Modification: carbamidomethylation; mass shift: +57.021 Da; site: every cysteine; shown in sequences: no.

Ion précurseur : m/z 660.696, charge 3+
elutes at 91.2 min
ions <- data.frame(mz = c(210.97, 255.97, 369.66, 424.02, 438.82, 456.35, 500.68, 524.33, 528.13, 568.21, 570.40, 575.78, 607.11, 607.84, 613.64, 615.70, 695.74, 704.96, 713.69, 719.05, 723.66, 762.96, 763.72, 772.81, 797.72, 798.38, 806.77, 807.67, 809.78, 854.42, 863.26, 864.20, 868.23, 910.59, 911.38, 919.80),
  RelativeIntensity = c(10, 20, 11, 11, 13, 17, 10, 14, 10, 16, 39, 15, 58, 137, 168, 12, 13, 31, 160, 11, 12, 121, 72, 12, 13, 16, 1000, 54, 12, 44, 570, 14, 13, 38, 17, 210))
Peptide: AALLSVQYSSTSSDKPVVK
Estimated confidence: very strong, 99%
Alternative assignments: none found
Chemical formula: C87H146N22O30 | Matched intensity: 77% | Bonds covered: 6 of 18 | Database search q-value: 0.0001 | Taxon: Bos taurus
Annotated peaks: 570.40 -> y5, 713.69 -> y13++, 762.96 -> y14++, 806.77 -> y15++, 863.26 -> y16++, 919.80 -> y17++, 613.64 -> y17+++, 910.59 -> y17-H2O++

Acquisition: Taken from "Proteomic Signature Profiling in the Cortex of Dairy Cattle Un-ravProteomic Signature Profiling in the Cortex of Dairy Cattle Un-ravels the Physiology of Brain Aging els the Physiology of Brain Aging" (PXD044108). The sample under study is from Bos taurus. Label-free shotgun proteomics of brain cortex from adult and aged dairy cattle to find proteins that change with aging. Five adult and five aged animals were compared, each run in technical duplicate. The sample: material: brain cortex; health: healthy; treatment: adult (7-12 years). The peptides come from proteins digested with trypsin. Acquisition: CID on LTQ Orbitrap. Fragment tolerance: 0.5 m/z.